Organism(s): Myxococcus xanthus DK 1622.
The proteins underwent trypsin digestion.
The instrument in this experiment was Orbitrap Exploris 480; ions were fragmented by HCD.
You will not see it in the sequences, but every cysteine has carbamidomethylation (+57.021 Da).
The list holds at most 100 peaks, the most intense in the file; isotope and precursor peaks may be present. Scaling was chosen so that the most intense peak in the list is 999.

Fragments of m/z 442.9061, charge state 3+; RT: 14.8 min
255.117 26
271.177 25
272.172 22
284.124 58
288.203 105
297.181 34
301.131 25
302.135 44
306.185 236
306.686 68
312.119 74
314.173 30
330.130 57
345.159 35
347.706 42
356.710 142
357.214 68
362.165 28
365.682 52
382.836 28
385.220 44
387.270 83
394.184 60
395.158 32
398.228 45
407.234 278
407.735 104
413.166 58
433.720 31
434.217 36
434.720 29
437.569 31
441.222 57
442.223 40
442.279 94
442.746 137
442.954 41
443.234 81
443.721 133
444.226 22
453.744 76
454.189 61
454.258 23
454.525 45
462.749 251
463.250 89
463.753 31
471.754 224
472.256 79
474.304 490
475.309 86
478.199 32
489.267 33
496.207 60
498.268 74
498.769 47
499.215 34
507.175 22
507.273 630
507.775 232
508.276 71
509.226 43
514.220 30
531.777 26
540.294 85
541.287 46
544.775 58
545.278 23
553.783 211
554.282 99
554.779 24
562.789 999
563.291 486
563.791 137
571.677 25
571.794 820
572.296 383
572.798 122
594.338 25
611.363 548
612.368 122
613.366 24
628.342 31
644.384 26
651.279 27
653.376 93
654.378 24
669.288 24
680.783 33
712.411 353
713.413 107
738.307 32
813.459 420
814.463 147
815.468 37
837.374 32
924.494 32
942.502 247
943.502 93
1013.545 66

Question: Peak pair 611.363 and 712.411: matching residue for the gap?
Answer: Observed difference: 101.048. Matching residue: threonine (T). Residue mass: 101.048.

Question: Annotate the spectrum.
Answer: 288.20 = y2+ +LR, 387.27 = y3+ +V, 474.30 = y4+ +S, 611.36 = y5+ +H, 306.19 = y5++, 712.41 = y6+ +T, 356.71 = y6++, 813.46 = y7+ +T, 407.23 = y7++, 942.50 = y8+ +E, 471.75 = y8++, 1013.55 = y9+ +A, 507.27 = y9++, 571.79 = y10++ +E, 628.34 = y11++ +I, 314.17 = b3+ +AIE, 271.18 = y2-NH3+, 594.34 = y5-NH3+, 297.18 = y5-H2O++, 347.71 = y6-H2O++, 398.23 = y7-H2O++, 924.49 = y8-H2O+, 462.75 = y8-H2O++, 498.27 = y9-H2O++, 562.79 = y10-H2O++, 284.12 = int(AET-H2O), 302.14 = int(AET), 312.12 = int(EAE-H2O), 330.13 = int(EAE), 306.69 = y5++ isotope, 357.21 = y6++ isotope, 407.74 = y7++ isotope, 463.25 = y8-H2O++ isotope, 463.75 = y8-H2O++ 2nd isotope, 472.26 = y8++ isotope, 475.31 = y4+ isotope, 498.77 = y9-H2O++ isotope, 507.78 = y9++ isotope, 508.28 = y9++ 2nd isotope, 563.29 = y10-H2O++ isotope, 563.79 = y10-H2O++ 2nd isotope, 572.30 = y10++ isotope, 572.80 = y10++ 2nd isotope, 612.37 = y5+ isotope, 613.37 = y5+ 2nd isotope, 713.41 = y6+ isotope, 814.46 = y7+ isotope, 815.47 = y7+ 2nd isotope, 943.50 = y8+ isotope

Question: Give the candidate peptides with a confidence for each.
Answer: {"AIEAETTHSVLR": "99%"}

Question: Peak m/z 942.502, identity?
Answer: Peak m/z 942.502 -> y8+: the last 8 residues (ETTHSVLR), charge 1+.

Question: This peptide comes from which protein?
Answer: N-succinylarginine dihydrolase (astB, Q1DDF6), residues 137 to 148.